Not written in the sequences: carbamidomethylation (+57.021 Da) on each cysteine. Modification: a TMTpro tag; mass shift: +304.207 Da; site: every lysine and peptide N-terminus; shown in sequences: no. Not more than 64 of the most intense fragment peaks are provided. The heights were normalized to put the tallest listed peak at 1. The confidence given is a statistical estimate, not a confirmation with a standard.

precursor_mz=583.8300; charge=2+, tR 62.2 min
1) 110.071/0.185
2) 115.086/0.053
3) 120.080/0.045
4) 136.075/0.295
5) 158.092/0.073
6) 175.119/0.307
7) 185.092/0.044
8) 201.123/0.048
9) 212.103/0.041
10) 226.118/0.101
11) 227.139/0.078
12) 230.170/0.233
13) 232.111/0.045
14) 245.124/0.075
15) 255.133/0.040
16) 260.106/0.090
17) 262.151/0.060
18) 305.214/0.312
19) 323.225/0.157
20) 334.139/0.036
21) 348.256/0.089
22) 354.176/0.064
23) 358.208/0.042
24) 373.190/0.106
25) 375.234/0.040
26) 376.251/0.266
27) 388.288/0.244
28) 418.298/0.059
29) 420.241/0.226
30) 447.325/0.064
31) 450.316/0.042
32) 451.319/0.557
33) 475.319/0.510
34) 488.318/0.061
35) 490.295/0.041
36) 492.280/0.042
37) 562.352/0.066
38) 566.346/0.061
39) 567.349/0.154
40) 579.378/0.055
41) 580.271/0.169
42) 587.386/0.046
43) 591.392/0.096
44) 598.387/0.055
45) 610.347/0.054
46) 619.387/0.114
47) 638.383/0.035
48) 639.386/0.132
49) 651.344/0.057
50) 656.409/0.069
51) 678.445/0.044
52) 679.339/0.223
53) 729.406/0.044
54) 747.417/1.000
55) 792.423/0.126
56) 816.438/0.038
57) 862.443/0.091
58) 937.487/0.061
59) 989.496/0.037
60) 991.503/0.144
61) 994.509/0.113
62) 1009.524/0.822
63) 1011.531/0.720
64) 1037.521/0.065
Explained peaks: {"747.417": "y6+", "305.214": "cleaved tag", "175.119": "y1+", "420.241": "b1+", "679.339": "b3+", "580.271": "b2+", "792.423": "b4+", "373.190": "internal CVL", "245.124": "y2-NH3+", "158.092": "y1-NH3+", "488.318": "y4+", "262.151": "y2+", "651.344": "a3+", "587.386": "y5+", "729.406": "y6-H2O+", "358.208": "y3-NH3+", "375.234": "y3+"}
Assignment: N[Deamidated]CVLLSR, very strong
Mods: deamidation on N1; Molecular formula: C43[13C]7H88N12[15N]2O15S; Theoretical neutral mass: 1165.6450 Da; Intensity explained: 31%; Bonds covered: 6 of 6; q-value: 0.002

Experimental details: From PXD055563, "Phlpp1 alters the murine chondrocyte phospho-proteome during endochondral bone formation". The specimen is from Mus musculus. Sample conditions: material: chondrocytes; extract: total protein (unenriched); fraction: 01. Proteolysis: trypsin. Instrument used: Orbitrap Fusion Lumos.